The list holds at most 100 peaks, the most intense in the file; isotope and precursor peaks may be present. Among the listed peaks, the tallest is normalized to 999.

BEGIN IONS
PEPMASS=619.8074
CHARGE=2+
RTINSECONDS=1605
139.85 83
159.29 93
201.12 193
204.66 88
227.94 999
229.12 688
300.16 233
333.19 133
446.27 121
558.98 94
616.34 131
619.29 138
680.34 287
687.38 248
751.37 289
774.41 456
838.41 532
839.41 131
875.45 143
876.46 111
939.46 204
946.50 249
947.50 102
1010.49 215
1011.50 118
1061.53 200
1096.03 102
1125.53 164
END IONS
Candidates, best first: {"IDATSASM[Oxidation]LASR": "99%"}
Mods: oxidation on M8
Chemical formula: C49H87N15O20S
Calculated monoisotopic mass: 1237.5973 Da
Precursor mass error: +2.4 ppm
Bond coverage: 8 of 11
Source protein: Protein disulfide-isomerase A4 (PDIA4, G5BET1)
Residues: 118-129
Peak identities:
* 201.12 = a2
* 229.12 = b2
* 300.16 = b3
* 333.19 = y3
* 446.27 = y4
* 616.34 = y6-CH4SO
* 680.34 = y6
* 687.38 = y7-CH4SO
* 751.37 = y7
* 774.41 = y8-CH4SO
* 838.41 = y8
* 839.41 = y8 isotope
* 875.45 = y9-CH4SO
* 876.46 = y9-CH4SO isotope
* 939.46 = y9
* 946.50 = y10-CH4SO
* 947.50 = y10-CH4SO isotope
* 1010.49 = y10
* 1011.50 = y10 isotope
* 1125.53 = y11

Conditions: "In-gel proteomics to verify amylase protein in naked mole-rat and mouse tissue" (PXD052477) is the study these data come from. Species listed for the study: Mus musculus and Heterocephalus glaber. Conditions of this sample: extract: in-gel tryptic digest. Protein digestion was performed with trypsin. Instrument: Orbitrap Exploris 480 (fragmentation by HCD).